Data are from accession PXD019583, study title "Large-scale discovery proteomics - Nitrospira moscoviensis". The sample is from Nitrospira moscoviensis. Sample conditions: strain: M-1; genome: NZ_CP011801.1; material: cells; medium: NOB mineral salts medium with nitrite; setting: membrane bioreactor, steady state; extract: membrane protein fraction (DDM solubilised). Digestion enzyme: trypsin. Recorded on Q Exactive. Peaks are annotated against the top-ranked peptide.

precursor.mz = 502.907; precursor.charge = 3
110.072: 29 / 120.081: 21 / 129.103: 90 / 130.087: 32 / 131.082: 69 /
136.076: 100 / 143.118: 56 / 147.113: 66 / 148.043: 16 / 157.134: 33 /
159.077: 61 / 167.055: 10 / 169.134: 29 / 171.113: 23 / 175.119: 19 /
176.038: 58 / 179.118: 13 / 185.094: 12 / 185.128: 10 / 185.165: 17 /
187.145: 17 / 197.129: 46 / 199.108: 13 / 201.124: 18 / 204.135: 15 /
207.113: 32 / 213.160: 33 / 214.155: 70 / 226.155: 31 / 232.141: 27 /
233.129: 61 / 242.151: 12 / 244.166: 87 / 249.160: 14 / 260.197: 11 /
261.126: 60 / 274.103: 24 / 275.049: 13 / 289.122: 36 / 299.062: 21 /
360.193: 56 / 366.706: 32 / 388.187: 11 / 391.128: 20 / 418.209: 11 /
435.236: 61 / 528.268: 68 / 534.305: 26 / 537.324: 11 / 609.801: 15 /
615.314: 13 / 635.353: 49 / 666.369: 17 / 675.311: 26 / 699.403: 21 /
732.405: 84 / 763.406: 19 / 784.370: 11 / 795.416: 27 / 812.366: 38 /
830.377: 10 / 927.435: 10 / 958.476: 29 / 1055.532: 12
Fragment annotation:
mz,ion
147.113,y1
244.166,y2
537.324,y4
666.369,y5
795.416,y6
958.476,y7
1055.532,y8
528.268,y8++
609.801,y9++
176.038,b1
289.122,b2
129.103,y1-H2O
130.087,y1-NH3
226.155,y2-H2O
388.187,b3-CH4SO
148.043,a1
261.126,a2
675.311,int. PYEER
812.366,int. PYEERH
110.072,imm H
136.076,imm Y
Top hit: (fo)-M(ox)LYPYEERHPK (90%)
PTMs: formylation on the N-terminus and oxidation on M1
Formula: C68H99N17O20S
Calculated monoisotopic mass: 1505.6973 Da
Matched intensity: 41%
Bonds covered: 9 of 10